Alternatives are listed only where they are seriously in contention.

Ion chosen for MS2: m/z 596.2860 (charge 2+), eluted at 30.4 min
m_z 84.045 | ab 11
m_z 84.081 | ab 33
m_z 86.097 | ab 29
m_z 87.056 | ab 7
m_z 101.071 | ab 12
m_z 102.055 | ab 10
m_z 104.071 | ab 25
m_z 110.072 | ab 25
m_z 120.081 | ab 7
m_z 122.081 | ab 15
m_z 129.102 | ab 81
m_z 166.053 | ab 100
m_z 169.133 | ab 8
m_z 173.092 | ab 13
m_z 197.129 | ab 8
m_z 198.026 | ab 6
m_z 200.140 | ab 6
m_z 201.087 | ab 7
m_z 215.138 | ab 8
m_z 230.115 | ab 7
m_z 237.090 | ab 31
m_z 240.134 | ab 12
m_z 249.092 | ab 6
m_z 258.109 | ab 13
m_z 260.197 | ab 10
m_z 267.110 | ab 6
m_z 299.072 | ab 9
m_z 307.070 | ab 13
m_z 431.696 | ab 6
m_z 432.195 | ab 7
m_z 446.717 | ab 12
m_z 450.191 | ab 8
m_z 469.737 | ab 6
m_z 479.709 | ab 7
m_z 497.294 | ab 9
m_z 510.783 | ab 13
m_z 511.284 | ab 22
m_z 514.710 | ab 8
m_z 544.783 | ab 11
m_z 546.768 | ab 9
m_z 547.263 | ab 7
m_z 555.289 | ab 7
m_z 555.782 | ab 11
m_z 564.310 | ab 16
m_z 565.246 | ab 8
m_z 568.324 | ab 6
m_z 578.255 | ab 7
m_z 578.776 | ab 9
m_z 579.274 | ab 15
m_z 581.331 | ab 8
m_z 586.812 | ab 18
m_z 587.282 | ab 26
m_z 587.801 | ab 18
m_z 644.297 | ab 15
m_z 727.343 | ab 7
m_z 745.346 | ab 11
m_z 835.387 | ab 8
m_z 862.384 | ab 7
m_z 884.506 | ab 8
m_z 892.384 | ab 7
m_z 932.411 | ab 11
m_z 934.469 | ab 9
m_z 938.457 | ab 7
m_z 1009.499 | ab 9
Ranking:
1. QEVKIENNAM[Oxidation] - 0.90
Formula: C48H82N14O19S; Theoretical neutral mass: 1190.5601 Da; Mass error: -2.3 ppm; Explained intensity: 38%; Bonds covered: 4 of 9; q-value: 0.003; Protein match: E3 ubiquitin-protein ligase UBR1 (UBR1, Q8IWV7); Residues: 1105-1114; Species: Homo sapiens; Neutral mass: 1190.557 Da
Fragment matches:
m_z 84.045 | ab 11 | annotation immonium E-H2O
m_z 84.081 | ab 33 | annotation immonium K-NH3
m_z 86.097 | ab 29 | annotation immonium L/I
m_z 87.056 | ab 7 | annotation immonium N
m_z 101.071 | ab 12 | annotation a1
m_z 102.055 | ab 10 | annotation immonium E
m_z 104.071 | ab 25 | annotation ?
m_z 110.072 | ab 25 | annotation ?
m_z 120.081 | ab 7 | annotation ?
m_z 122.081 | ab 15 | annotation ?
m_z 129.102 | ab 81 | annotation ?
m_z 166.053 | ab 100 | annotation y1
m_z 169.133 | ab 8 | annotation ?
m_z 173.092 | ab 13 | annotation y2-CH4SO
m_z 197.129 | ab 8 | annotation ?
m_z 198.026 | ab 6 | annotation ?
m_z 200.140 | ab 6 | annotation ?
m_z 201.087 | ab 7 | annotation ?
m_z 215.138 | ab 8 | annotation ?
m_z 230.115 | ab 7 | annotation a2
m_z 237.090 | ab 31 | annotation y2
m_z 240.134 | ab 12 | annotation ?
m_z 249.092 | ab 6 | annotation ?
m_z 258.109 | ab 13 | annotation b2
m_z 260.197 | ab 10 | annotation ?
m_z 267.110 | ab 6 | annotation ?
m_z 299.072 | ab 9 | annotation ?
m_z 307.070 | ab 13 | annotation ?
m_z 431.696 | ab 6 | annotation ?
m_z 432.195 | ab 7 | annotation ?
m_z 446.717 | ab 12 | annotation ?
m_z 450.191 | ab 8 | annotation ?
m_z 469.737 | ab 6 | annotation b8-NH3++
m_z 479.709 | ab 7 | annotation ?
m_z 497.294 | ab 9 | annotation ?
m_z 510.783 | ab 13 | annotation ?
m_z 511.284 | ab 22 | annotation ?
m_z 514.710 | ab 8 | annotation ?
m_z 544.783 | ab 11 | annotation ?
m_z 546.768 | ab 9 | annotation ?
m_z 547.263 | ab 7 | annotation ?
m_z 555.289 | ab 7 | annotation ?
m_z 555.782 | ab 11 | annotation ?
m_z 564.310 | ab 16 | annotation ?
m_z 565.246 | ab 8 | annotation ?
m_z 568.324 | ab 6 | annotation ?
m_z 578.255 | ab 7 | annotation ?
m_z 578.776 | ab 9 | annotation ?
m_z 579.274 | ab 15 | annotation ?
m_z 581.331 | ab 8 | annotation b5-NH3
m_z 586.812 | ab 18 | annotation ?
m_z 587.282 | ab 26 | annotation prec-H2O++
m_z 587.801 | ab 18 | annotation ?
m_z 644.297 | ab 15 | annotation ?
m_z 727.343 | ab 7 | annotation ?
m_z 745.346 | ab 11 | annotation ?
m_z 835.387 | ab 8 | annotation y7
m_z 862.384 | ab 7 | annotation ?
m_z 884.506 | ab 8 | annotation ?
m_z 892.384 | ab 7 | annotation ?
m_z 932.411 | ab 11 | annotation ?
m_z 934.469 | ab 9 | annotation y8
m_z 938.457 | ab 7 | annotation b8-NH3
m_z 1009.499 | ab 9 | annotation b9-NH3

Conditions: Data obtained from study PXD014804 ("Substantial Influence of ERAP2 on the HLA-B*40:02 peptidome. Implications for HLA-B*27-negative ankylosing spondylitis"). The specimen is from Homo sapiens. Recorded for this sample: strain: HMy2.C1R transfected with HLA-B*40:02; material: B lymphoblastoid cells; extract: HLA class I-bound peptides (W6/32 immunoaffinity, acid elution). No protease was added before measurement. Which instrument and fragmentation? Q Exactive and HCD.